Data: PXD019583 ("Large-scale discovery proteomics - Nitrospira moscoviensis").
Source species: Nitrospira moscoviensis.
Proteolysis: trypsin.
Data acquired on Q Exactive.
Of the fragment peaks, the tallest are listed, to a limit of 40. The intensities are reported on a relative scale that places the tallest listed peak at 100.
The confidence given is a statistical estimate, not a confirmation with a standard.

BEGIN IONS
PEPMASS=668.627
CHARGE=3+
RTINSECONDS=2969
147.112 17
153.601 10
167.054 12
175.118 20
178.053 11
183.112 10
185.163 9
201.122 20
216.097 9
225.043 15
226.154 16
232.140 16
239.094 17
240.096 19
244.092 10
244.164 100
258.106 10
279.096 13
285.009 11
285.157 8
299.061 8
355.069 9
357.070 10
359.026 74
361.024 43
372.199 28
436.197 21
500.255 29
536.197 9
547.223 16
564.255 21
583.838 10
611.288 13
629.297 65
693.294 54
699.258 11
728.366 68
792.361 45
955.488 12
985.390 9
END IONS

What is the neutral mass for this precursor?
Mass (neutral) 2002.859 Da, computed as (m/z − 1.00728) × 3.

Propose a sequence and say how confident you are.
- YDQEYTNANIVEQGM(ox)GR [0.99]

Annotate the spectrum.
175.118 = y1; 232.140 = y2; 279.096 = b2; 372.199 = y4-CH4SO; 436.197 = y4; 500.255 = y5-CH4SO; 536.197 = b4; 547.223 = y5-NH3; 564.255 = y5; 629.297 = y6-CH4SO; 693.294 = y6; 699.258 = b5; 728.366 = y7-CH4SO; 792.361 = y7; 955.488 = y9-CH4SO; 985.390 = b8

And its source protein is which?
Putative monohem cytochrome c (NITMOv2_3641, A0A0K2GGE8), residues 206 to 222.

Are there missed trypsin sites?
No.

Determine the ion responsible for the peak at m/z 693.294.
The annotation at m/z 693.294 is y6, which stands for the last 6 residues (EQGMGR), charge 1+.